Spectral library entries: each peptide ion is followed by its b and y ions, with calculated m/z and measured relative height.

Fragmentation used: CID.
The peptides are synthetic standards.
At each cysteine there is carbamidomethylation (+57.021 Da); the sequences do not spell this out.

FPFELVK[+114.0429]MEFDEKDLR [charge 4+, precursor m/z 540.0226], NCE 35
175.119 20 y1
245.128 50 b2
266.166 20 y4 2+
288.203 500 y2
330.687 290 y5 2+
388.201 20 y6 2+
392.197 30 b3
394.854 20 y9 3+
403.230 60 y3
461.735 160 y7 2+
475.566 669 y10 3+
488.269 100 b7 2+
508.589 140 y11 3+
521.239 370 b4
526.256 500 y8 2+
531.325 90 y4
546.284 40 y12 3+
589.298 20 y13 3+
591.777 999 y9 2+
618.310 60 b9 2+
623.962 390 b14 3+
634.324 200 b5
638.321 240 y14 3+
660.367 20 y5
661.657 20 b15 3+
670.672 699 y15 3+
691.844 10 b10 2+
712.846 250 y10 2+
733.392 310 b6
749.358 310 b11 2+
762.380 60 y11 2+
775.394 10 y6
813.879 50 b12 2+
818.922 40 y12 2+
883.443 30 y13 2+
922.463 10 y7
975.530 20 b7

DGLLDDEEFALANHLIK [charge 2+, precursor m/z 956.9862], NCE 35
286.140 60 b3
373.281 70 y3
399.224 60 b4
510.340 150 y4
514.251 80 b5
624.383 360 y5
629.278 70 b6
642.851 50 y11 2+
695.420 809 y6
700.364 150 y12 2+
758.320 300 b7
770.849 80 b14 2+
808.504 639 y7
814.420 500 y14 2+
827.391 70 b15 2+
870.962 110 y15 2+
879.541 669 y8
883.933 30 b16 2+
887.363 150 b8
899.473 999 y16 2+
1026.609 629 y9
1034.431 160 b9
1105.468 260 b10
1155.652 380 y10
1218.552 190 b11
1284.695 340 y11
1289.590 120 b12
1399.722 290 y12
1403.633 40 b13
1514.749 360 y13
1540.691 90 b14
1627.833 60 y14
1653.776 130 b15
1766.859 190 b16